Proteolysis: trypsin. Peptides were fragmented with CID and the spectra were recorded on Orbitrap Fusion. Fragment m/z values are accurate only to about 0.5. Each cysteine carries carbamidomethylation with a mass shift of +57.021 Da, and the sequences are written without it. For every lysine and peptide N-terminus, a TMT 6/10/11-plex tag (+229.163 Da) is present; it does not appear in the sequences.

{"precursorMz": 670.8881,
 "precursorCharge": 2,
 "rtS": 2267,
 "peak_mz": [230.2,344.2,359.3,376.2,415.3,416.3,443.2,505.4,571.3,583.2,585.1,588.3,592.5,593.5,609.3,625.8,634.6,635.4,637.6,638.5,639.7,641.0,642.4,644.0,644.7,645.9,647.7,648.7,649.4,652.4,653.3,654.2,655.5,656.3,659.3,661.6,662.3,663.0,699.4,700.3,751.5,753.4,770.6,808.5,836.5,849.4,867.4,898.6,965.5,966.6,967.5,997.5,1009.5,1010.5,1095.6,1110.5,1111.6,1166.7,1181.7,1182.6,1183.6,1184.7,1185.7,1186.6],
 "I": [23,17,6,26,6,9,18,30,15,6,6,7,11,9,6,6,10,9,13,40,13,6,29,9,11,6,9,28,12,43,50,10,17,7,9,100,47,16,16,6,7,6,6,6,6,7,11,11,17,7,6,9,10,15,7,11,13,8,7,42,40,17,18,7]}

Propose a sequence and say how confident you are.
NVQQHEK
Probability correct: 0.99

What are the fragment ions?
376.2 [y1 +K] | 505.4 [y2 +E] | 642.4 [y3 +H] | 770.6 [y4 +Q] | 898.6 [y5 +Q] | 997.5 [y6 +V] | 344.2 [b1 +N] | 443.2 [b2 +V] | 571.3 [b3 +Q] | 699.4 [b4 +Q] | 836.5 [b5 +H] | 965.5 [b6 +E] | 359.3 [y1-NH3] | 753.4 [y4-NH3] | 415.3 [a2] | 808.5 [a5] | 661.6 [prec-H2O 2+] | 700.3 [b4 M+1] | 966.6 [b6 M+1]